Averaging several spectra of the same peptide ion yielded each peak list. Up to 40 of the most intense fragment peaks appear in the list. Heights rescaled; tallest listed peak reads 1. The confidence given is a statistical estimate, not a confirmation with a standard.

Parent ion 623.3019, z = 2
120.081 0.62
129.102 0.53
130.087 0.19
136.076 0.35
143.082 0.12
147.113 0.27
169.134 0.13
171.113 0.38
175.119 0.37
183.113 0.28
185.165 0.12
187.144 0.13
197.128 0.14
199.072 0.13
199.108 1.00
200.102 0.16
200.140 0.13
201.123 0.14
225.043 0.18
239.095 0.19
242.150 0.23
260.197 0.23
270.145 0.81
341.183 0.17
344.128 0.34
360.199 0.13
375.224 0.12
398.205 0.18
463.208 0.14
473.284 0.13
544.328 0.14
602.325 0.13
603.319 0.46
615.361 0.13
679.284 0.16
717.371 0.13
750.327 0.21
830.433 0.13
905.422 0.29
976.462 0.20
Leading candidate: [Formyl]-AVAAGMNPMDLK
Probability: 99%
Elemental formula: C52H88N14O17S2 | Theoretical neutral mass: 1244.5893 Da | Intensity explained: 58% | Bonds covered: 9 of 11 | Protein: Chaperonin GroEL (groEL, P0A6F5) | Protein positions: 106-117 | Species: Escherichia coli
Peak annotations:
  129.102 y1-H2O
  130.087 y1-NH3
  143.082 internal-AA
  147.113 y1
  171.113 a2
  199.108 b2
  200.102 internal-AAG
  242.150 a3
  260.197 y2
  270.145 b3
  341.183 b4
  344.128 internal-PMD
  375.224 y3
  398.205 b5
  603.319 y5
  717.371 y6
  905.422 y8
  976.462 y9

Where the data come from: Origin (species): Escherichia coli. Fragmented by HCD.